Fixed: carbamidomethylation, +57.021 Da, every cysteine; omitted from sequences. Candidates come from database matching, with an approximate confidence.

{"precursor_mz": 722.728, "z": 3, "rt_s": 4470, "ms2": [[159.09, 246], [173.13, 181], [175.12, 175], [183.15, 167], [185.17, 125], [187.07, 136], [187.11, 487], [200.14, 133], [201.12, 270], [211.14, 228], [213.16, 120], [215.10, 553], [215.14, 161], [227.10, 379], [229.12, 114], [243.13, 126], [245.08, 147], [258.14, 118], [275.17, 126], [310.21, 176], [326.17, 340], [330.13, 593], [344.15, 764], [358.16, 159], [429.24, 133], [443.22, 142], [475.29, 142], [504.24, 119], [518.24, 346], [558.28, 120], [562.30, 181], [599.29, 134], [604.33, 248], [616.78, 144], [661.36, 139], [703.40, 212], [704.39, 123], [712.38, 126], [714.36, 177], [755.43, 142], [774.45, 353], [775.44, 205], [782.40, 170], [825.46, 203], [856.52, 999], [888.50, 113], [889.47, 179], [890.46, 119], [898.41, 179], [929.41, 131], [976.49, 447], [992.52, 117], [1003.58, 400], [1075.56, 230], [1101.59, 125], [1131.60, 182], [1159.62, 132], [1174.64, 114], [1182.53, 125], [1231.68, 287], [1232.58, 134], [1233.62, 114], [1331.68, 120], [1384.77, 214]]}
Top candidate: VDEIPEVPLVVSDGIESLQK [near certain]
Chemical formula: C96H160N22O34
Termini: one end was not made by the enzyme
Order not shown by the fragments: V1-D2, I4-V7, P8-L9, G14-I15, S17-L18, Q19-K20
Fragment ions:
344.15: b3+
215.10: b2+
187.11: a2+
976.49: y9+
774.45: y7+
326.17: int(PEV)
604.33: y5+
1075.56: y10+
1384.77: y13+
889.47: y8+
310.21: int(VPL)
782.40: b7+
358.16: int(DEI)
475.29: y4+
275.17: y2+
258.14: y2-NH3+
992.52: b9+
1174.64: y11+

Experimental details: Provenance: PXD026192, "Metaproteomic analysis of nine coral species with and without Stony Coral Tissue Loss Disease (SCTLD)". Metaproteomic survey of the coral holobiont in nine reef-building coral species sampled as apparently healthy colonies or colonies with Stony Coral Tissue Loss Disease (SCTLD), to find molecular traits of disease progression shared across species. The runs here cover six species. Proteins were digested with trypsin. Mass spectrometer used: Orbitrap Fusion Lumos.